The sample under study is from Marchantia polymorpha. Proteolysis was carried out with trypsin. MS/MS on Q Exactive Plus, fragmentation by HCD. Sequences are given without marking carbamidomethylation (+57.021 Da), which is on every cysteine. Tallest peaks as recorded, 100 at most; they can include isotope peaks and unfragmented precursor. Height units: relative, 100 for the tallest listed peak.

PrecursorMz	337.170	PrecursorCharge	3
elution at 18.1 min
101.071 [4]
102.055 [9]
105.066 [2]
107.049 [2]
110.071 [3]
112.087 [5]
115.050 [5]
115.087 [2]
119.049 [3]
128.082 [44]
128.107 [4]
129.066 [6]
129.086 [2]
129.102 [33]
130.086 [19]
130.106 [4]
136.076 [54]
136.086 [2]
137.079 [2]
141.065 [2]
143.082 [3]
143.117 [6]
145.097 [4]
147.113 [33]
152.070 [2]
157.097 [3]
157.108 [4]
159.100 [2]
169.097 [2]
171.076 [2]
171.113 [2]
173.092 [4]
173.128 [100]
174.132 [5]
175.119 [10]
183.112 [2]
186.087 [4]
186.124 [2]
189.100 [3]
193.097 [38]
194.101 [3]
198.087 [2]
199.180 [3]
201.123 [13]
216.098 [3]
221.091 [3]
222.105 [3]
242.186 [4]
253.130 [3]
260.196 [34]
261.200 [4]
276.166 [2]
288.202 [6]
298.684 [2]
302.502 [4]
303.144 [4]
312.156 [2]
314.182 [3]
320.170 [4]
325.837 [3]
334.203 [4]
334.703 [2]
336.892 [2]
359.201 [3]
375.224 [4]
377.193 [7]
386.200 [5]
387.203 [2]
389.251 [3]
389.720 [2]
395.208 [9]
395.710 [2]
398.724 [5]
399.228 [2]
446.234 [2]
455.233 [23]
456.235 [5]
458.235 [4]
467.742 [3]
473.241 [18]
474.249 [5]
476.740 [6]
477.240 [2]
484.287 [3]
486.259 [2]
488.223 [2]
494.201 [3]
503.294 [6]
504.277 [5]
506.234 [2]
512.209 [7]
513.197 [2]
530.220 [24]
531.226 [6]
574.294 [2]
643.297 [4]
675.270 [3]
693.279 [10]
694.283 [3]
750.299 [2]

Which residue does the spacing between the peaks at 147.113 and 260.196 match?
The spacing comes out at 113.083. That corresponds to leucine or isoleucine (L/I), residue mass 113.084.

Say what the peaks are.
147.113 = y1, 260.196 = y2, 375.224 = y3, 395.208 = y6(2+), 476.740 = y7(2+), 221.091 = b2, 377.193 = b3, 189.100 = b3(2+), 506.234 = b4, 750.299 = b6, 129.102 = y1-H2O, 130.086 = y1-NH3, 242.186 = y2-H2O, 486.259 = y4-H2O, 386.200 = y6-H2O(2+), 488.223 = b4-H2O, 193.097 = a2, 530.220 = int. REED, 102.055 = immonium E, 112.087 = immonium R-NH3, 136.076 = immonium Y, 130.106 = y1-H2O+i, 137.079 = immonium Y+i, 194.101 = a2+i, 261.200 = y2+i, 395.710 = y6(2+)+i, 477.240 = y7(2+)+i, 531.226 = int. REED+i

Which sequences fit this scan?
1. GYREEDLK [99%]